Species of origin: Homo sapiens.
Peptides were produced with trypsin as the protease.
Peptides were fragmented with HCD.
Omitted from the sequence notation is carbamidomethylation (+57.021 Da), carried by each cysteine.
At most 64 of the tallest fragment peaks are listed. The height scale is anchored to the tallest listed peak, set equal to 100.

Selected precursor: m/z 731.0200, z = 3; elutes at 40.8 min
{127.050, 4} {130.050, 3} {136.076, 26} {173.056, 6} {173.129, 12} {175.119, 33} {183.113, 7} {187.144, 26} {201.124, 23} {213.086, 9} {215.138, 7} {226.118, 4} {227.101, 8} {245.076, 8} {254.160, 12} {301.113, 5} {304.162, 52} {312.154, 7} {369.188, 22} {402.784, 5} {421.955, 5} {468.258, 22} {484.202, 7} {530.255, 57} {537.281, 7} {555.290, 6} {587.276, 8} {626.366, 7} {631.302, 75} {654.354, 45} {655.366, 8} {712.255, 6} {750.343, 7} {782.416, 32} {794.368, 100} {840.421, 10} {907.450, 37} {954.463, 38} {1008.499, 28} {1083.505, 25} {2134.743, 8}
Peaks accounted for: 175.119 -> y1 +R, 304.162 -> y2 +E, 530.255 -> y4 +PE, 631.302 -> y5 +T, 794.368 -> y6 +Y, 907.450 -> y7 +L, 1008.499 -> y8 +T, 254.160 -> b2 +RP, 369.188 -> b3 +D, 468.258 -> b4 +V, 555.290 -> b5 +S, 654.354 -> b6 +V, 782.416 -> b7 +Q, 954.463 -> b9 +GD, 1083.505 -> b10 +E, 226.118 -> b4-17^2, 537.281 -> b5-18, 626.366 -> a6, 173.056 -> internal-GD, 173.129 -> internal-VT-28, 183.113 -> internal-VT-18, 187.144 -> internal-TL-28, 201.124 -> internal-VT, 213.086 -> internal-PD, 215.138 -> internal-TL, 227.101 -> internal-PE, 245.076 -> internal-DE, 301.113 -> internal-QGD, 312.154 -> internal-PDV, 136.076 -> Imm-Y
Proposed peptide: RPDVSVQGDEVTLYTPEER with an M+1 precursor (prob. 90%)
Molecular formula: C93H148N26O35
Intensity explained: 91%
Bond coverage: 15 of 18
From protein: Exosome complex component RRP45 (EXOSC9, Q06265)
Organism: Homo sapiens
Measured neutral mass: 2190.038 Da (M+1 peak)
Residues the ladder does not order: R1-P2, G8-D9, P16-E17